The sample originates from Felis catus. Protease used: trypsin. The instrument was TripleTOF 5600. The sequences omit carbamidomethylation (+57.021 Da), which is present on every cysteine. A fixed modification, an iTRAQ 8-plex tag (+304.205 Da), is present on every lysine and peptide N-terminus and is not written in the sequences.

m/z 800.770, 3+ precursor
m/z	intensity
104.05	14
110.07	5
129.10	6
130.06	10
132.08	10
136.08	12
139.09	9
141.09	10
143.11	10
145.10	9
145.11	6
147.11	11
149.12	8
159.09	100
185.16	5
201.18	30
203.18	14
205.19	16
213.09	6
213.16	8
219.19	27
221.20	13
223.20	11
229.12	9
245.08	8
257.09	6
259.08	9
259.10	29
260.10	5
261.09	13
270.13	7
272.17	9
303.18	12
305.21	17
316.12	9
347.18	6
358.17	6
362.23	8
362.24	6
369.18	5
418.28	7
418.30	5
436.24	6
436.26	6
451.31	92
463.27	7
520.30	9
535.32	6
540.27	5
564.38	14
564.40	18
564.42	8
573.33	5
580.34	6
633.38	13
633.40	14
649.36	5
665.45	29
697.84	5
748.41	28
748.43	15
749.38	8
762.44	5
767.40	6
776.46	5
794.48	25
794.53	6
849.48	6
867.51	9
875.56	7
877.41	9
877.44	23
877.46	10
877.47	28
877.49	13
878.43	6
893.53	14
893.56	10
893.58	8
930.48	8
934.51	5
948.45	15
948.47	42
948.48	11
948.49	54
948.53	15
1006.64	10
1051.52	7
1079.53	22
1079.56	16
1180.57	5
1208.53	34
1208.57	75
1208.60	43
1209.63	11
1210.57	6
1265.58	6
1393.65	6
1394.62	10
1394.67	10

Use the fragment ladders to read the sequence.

The neutral mass of the precursor (m/z 800.770, 3+) is 2399.288 Da.

y series | from C-terminus | start H2O + H+ (19.018):
y1 451.31: +432.29 = K(+304.21)
y2 564.40: +113.09 = L/I
y3 665.45: +101.05 = T
y4 794.48: +129.03 = E
y5 893.56: +99.08 = V
y6 1006.64: +113.08 = L/I
Whole peptide (MH+) minus the last y ion: 1393.66 = a gap, not read here

b series, N-terminal residue first, counted from a proton (1.007):
b1 362.23: +361.22 = G with the terminal +304.21
b3 520.30: +158.07 = possibly A + S, or G + T
b4 633.38: +113.08 = L/I
b5 748.41: +115.03 = D
b6 877.46: +129.05 = E
b7 948.49: +71.03 = A
b8 1079.53: +131.04 = M
b9 1208.57: +129.04 = E

Across the two ladders, b 1208.57 to the complement of y 1006.64: 186.09 = W

These singly charged ions give only part of the sequence: G<158.07>LDEAMEWLVETLK. L stands for leucine or isoleucine, which have the same mass.

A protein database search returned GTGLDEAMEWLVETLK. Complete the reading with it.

- TG: calculated 158.069, observed 158.07
Peptide mass: 2399.287 Da (calculated).

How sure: almost certain, 99%
Fragment assignments: 159.09 Imm-W | 451.31 y1 | 1208.57 b9 | 948.49 b7 | 665.45 y3 | 748.41 b5 | 794.48 y4 | 1079.53 b8 | 564.40 y2 | 305.21 intact tag | 104.05 Imm-M | 633.38 b4 | 893.56 y5 | 1006.64 y6 | 877.46 b6 | 1394.67 b10 | 520.30 b3 | 362.23 b1 | 930.48 b7-H2O | 875.56 y5-H2O | 776.46 y4-H2O | 1180.57 a9 | 762.44 y10^2